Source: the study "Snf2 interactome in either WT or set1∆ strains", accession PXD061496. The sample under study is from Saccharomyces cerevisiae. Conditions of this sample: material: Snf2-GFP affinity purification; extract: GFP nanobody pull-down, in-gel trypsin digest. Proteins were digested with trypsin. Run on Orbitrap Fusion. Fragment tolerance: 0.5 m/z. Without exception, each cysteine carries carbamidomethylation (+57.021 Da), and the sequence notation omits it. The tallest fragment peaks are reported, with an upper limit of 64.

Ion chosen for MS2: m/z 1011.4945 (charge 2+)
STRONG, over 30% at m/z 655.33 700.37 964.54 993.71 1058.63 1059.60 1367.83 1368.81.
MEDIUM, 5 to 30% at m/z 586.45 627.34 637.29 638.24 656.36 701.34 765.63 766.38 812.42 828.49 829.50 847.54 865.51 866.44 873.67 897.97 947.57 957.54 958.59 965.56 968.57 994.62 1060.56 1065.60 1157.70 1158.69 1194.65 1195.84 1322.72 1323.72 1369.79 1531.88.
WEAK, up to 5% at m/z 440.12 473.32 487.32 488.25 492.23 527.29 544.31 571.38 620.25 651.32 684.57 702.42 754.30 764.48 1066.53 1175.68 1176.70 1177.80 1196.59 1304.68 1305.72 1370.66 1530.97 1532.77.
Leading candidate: FESQYPIVTEQPS[Formyl]AEIR
How sure: 85%
Mods: formylation on S13
Theoretical neutral mass: 2020.9742 Da
Precursor error: +0.1 ppm
Intensity explained: 76%
Backbone bonds with an ion: 8 of 16
Residues the ladder does not order: F1-E2, S3-Q4, P6-I7, P12-R17
Peak assignments: 492.23 = b4 | 586.45 = y5-NH3 | 627.34 = a5 | 637.29 = b5-H2O | 655.33 = b5 | 656.36 = b5 M+1 | 684.57 = y12^2 | 700.37 = y6 | 701.34 = y6 M+1 | 828.49 = y7 | 829.50 = y7 M+1 | 847.54 = b7-H2O | 865.51 = b7 | 866.44 = b7 M+1 | 873.67 = y15^2 | 947.57 = b8-NH3 | 957.54 = y8 | 958.59 = y8 M+1 | 964.54 = b8 | 965.56 = b8 M+1 | 1058.63 = y9 | 1059.60 = y9 M+1 | 1065.60 = b9 | 1066.53 = b9 M+1 | 1157.70 = y10 | 1158.69 = y10 M+1 | 1176.70 = b10-H2O | 1177.80 = b10-H2O M+1 | 1194.65 = b10 | 1195.84 = b10 M+1 | 1304.68 = b11-H2O | 1322.72 = b11 | 1323.72 = b11 M+1 | 1367.83 = y12 | 1368.81 = y12 M+1 | 1530.97 = y13